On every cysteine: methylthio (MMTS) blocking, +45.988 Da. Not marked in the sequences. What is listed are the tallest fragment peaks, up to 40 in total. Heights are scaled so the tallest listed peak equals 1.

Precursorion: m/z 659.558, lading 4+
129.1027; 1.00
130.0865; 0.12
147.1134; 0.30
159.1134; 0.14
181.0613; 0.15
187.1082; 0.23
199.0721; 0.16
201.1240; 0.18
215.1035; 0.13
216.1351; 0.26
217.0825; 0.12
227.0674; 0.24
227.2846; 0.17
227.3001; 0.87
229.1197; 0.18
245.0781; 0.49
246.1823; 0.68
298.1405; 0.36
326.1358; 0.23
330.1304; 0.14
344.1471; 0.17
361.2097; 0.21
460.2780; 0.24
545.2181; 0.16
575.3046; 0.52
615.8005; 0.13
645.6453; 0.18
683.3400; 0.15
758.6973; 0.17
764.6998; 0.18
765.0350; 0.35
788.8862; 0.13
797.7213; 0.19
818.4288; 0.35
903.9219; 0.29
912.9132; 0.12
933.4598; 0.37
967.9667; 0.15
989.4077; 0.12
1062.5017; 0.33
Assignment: EDVEDIKDDGESKIEN[Deamidated]GSVDVDVK
Posterior probability: 99%
Other possibilities: none in contention
Modifications: deamidation on N16 | Intensity explained: 77% | Bonds covered: 14 of 23 | Measured neutral mass: 2634.203 Da
Identified fragments: y_1 147.1134, y_2 246.1823, y_3 361.2097, y_4 460.2780, y_5 575.3046, y_8 818.4288, y_9 933.4598, y_10 1062.5017, y_15 2+ 788.8862, y_17 2+ 903.9219, y_18 2+ 967.9667, y_18 3+ 645.6453, y_19 3+ 683.3400, y_21 3+ 764.6998, y_22 3+ 797.7213, b_2 245.0781, b_3 344.1471, y_1-H2O 129.1027, y_1-NH3 130.0865, b_2-H2O 227.0674, b_3-H2O 326.1358, a_2 217.0825, internal-SV-CO 159.1134, internal-SV 187.1082, internal-VE-CO 201.1240, internal-DV 215.1035, internal-SK 216.1351, internal-VE 229.1197, internal-DVD 330.1304, y_21 3+ M+1 765.0350

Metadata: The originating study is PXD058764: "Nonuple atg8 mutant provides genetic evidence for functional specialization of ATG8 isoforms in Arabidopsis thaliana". Sample organism: Arabidopsis thaliana. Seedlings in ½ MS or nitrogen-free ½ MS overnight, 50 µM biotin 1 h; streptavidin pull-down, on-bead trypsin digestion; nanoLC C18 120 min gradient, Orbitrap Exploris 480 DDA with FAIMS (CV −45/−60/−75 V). Cleaved with trypsin. Setup: Orbitrap Exploris 480, HCD.